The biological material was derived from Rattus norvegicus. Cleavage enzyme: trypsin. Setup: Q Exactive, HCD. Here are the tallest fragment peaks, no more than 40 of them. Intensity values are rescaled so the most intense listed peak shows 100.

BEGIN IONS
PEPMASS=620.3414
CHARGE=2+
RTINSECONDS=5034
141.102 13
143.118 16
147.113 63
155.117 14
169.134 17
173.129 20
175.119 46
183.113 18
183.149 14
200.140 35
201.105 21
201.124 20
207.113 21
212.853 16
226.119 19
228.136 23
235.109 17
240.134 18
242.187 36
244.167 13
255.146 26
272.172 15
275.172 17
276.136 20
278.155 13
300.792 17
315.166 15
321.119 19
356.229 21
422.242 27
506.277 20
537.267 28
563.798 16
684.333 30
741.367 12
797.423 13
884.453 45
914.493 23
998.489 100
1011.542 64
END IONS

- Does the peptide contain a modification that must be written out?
  Nope.

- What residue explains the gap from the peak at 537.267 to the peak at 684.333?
  It works out to 147.066, which fits phenylalanine (F) (residue mass 147.068).

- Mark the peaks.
  y1 147.113, y2 275.172, y3 422.242, y4 537.267, y5 684.333, y6 797.423, y7 884.453, y8 998.489, y9^2 563.798, b2 242.187, b3 356.229, internal-NSL 315.166

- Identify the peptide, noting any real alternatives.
  1) LKNSLFDFQK: 99%

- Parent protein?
  Fibrinogen alpha chain (Fga, P06399), residues 89 to 98.

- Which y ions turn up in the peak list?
  y1, y2, y3, y4, y5, y6, y7, y8 and y9.

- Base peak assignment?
  m/z 998.489 corresponds to y8, i.e. the last 8 residues (NSLFDFQK), charge 1+.

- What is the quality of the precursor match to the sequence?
  The calculated m/z is 620.3402, so the error is +1.9 ppm.